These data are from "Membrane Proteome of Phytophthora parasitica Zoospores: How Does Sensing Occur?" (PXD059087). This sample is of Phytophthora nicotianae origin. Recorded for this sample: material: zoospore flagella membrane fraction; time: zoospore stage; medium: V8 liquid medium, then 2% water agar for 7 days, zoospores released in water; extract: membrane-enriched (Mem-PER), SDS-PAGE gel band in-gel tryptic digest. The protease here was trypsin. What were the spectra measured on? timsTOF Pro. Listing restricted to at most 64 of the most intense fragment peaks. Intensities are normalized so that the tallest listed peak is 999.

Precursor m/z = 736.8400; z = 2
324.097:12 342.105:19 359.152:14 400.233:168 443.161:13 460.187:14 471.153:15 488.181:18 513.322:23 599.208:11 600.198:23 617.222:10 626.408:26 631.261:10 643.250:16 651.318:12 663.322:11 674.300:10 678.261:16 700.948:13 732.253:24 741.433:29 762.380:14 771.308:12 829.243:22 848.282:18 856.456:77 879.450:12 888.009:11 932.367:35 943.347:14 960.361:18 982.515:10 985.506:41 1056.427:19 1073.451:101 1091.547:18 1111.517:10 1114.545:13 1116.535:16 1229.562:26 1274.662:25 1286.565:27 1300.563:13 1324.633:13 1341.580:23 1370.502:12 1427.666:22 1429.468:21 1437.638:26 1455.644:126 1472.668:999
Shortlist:
  WGDEEDDLLPQR - 0.99
Modified residues: none | Intensity explained: 71% | Bond coverage: 8 of 11 | Measured neutral mass: 1471.665 Da | Order not shown by the fragments: W1-G2, P10-R12
Fragment matches:
1472.668	precursor
400.233	y3
1073.451	b9
856.456	y7
985.506	y8
932.367	a8
741.433	y6
1229.562	y10
626.408	y5
732.253	b6
513.322	y4
488.181	b4
960.361	b8
460.187	a4
1114.545	y9
599.208	b5-H2O
617.222	b5